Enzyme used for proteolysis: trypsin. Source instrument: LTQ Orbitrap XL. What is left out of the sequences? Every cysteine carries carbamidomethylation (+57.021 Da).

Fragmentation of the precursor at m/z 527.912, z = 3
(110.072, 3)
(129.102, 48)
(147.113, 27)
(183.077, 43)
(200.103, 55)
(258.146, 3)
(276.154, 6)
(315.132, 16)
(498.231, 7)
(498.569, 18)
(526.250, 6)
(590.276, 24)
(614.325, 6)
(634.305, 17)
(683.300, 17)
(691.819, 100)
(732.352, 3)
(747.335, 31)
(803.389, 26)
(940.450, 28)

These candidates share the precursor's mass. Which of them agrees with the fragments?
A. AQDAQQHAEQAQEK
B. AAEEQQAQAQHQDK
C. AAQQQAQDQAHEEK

AQDAQQHAEQAQEK, option A.

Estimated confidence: very high, 99%
Peak assignments: y_1 at 147.113 | y_2 at 276.154 | y_6 at 732.352 | y_7 at 803.389 | y_8 at 940.450 | y_11(2+) at 634.305 | y_12(2+) at 691.819 | b_2 at 200.103 | b_3 at 315.132 | y_1-H2O at 129.102 | y_2-H2O at 258.146 | y_10-NH3(2+) at 590.276 | y_12-NH3(2+) at 683.300 | y_13-NH3(2+) at 747.335 | b_2-NH3 at 183.077 | immonium H at 110.072